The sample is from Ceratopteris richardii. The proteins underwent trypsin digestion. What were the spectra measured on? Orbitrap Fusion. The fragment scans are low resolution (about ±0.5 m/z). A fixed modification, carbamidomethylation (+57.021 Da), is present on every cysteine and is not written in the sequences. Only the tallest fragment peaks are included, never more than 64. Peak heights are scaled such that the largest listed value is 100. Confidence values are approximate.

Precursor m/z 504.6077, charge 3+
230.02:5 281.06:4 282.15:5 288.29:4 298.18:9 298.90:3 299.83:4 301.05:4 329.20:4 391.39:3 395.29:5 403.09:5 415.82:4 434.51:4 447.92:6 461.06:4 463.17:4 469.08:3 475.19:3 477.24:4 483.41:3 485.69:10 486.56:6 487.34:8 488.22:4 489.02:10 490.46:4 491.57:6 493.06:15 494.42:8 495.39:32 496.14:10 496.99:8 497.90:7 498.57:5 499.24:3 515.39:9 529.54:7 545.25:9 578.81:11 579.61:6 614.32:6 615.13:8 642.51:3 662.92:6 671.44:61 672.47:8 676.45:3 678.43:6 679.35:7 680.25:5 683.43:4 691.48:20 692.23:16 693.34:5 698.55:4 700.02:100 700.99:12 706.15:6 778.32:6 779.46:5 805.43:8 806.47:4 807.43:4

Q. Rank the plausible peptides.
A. IGNAVHNQYNLLR
Confidence: almost certain, 99%

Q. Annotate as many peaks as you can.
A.
y4	515.39
y9^2	578.81
y11^2	671.44
y5	678.43
y12^2	700.02